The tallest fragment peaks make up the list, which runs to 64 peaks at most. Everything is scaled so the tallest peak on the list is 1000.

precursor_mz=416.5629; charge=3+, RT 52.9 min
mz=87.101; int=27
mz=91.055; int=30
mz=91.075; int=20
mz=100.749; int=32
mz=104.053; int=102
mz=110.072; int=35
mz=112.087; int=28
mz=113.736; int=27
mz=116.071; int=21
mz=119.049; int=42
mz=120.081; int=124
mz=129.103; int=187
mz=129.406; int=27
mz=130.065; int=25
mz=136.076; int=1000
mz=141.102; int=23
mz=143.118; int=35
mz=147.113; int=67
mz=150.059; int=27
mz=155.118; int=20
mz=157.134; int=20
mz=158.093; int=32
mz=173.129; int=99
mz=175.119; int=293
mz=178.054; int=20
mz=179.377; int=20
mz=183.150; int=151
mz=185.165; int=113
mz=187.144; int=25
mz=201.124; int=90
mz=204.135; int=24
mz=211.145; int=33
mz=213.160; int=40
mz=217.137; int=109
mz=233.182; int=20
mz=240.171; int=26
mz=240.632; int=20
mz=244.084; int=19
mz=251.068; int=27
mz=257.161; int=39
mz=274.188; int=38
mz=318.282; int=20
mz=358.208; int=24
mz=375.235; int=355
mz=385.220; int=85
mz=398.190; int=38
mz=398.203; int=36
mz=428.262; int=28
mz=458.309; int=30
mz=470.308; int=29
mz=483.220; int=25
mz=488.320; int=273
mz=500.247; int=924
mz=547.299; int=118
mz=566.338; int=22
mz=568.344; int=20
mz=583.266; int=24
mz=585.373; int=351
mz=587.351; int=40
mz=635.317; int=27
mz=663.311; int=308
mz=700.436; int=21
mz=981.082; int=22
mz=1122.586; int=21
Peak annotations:
112.087,imm R-NH3
136.076,imm Y
158.093,y1-NH3
173.129,internal TV-CO
175.119,y1
183.150,internal PL-CO
201.124,internal TV
211.145,internal PL
257.161,y2-NH3
274.188,y2
358.208,y3-NH3
375.235,y3
385.220,b3
470.308,y4-H2O
483.220,b4-NH3
488.320,y4
500.247,b4
568.344,y5-NH3
585.373,y5
635.317,a5
663.311,b5
Peptide: RLDDYPLTVR, 99%
Mods: none; Formula: C55H90N16O17; Monoisotopic mass: 1246.6670 Da; Share of listed intensity explained: 70%; Bonds covered: 7 of 9; Precursor neutral mass: 1246.667 Da; Stretches of unproven order: R1-D3

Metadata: The proteins were cleaved with trypsin. Which instrument? Q Exactive.